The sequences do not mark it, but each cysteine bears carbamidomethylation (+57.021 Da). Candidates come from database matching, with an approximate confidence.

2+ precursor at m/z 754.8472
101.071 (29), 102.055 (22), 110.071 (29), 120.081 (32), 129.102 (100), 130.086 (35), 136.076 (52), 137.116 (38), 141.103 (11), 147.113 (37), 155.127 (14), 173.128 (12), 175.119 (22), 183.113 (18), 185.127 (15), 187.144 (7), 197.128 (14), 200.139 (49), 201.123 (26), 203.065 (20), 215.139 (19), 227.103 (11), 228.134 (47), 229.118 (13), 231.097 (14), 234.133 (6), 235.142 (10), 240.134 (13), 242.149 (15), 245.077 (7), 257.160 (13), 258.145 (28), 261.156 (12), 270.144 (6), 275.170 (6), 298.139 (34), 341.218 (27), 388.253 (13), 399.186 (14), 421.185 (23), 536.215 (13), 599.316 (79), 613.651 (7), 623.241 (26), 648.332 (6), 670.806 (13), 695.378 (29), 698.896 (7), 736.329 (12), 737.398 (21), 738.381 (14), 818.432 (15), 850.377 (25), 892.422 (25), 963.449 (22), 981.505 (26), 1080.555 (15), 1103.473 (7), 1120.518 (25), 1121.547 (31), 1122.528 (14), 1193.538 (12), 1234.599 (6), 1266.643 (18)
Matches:
- DSLTEINLSDCNK, very strong
Calculated monoisotopic mass: 1507.6824 Da
Precursor error: -1.7 ppm
Species: Homo sapiens
Residues the ladder does not order: D1-S2, T4-E5
Peak assignments:
101.071 29 n/a
102.055 22 immonium E
110.071 29 n/a
120.081 32 n/a
129.102 100 y1-H2O
130.086 35 y1-NH3
136.076 52 n/a
137.116 38 n/a
141.103 11 n/a
147.113 37 y1
155.127 14 n/a
173.128 12 n/a
175.119 22 n/a
183.113 18 n/a
185.127 15 n/a
187.144 7 n/a
197.128 14 n/a
200.139 49 n/a
201.123 26 n/a
203.065 20 b2
215.139 19 n/a
227.103 11 n/a
228.134 47 n/a
229.118 13 n/a
231.097 14 n/a
234.133 6 n/a
235.142 10 n/a
240.134 13 n/a
242.149 15 n/a
245.077 7 n/a
257.160 13 n/a
258.145 28 n/a
261.156 12 y2
270.144 6 n/a
275.170 6 n/a
298.139 34 b3-H2O
341.218 27 internal INL
388.253 13 n/a
399.186 14 b4-H2O
421.185 23 y3
536.215 13 y4
599.316 79 n/a
613.651 7 n/a
623.241 26 y5
648.332 6 n/a
670.806 13 n/a
695.378 29 n/a
698.896 7 n/a
736.329 12 y6
737.398 21 n/a
738.381 14 n/a
818.432 15 n/a
850.377 25 y7
892.422 25 n/a
963.449 22 y8
981.505 26 n/a
1080.555 15 n/a
1103.473 7 n/a
1120.518 25 n/a
1121.547 31 n/a
1122.528 14 n/a
1193.538 12 y10
1234.599 6 n/a
1266.643 18 n/a

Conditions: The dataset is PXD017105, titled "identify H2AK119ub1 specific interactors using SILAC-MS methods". The sample was taken from Homo sapiens. Sample details: strain: HEK293T; material: nuclear extract pull-down; extract: mononucleosome pull-down, in-gel digest; bait: H2AK119ub1 mononucleosome and unmodified H2A mononucleosome mixed. Protease used: trypsin. Tandem mass spectra were obtained on Q Exactive by means of HCD fragmentation.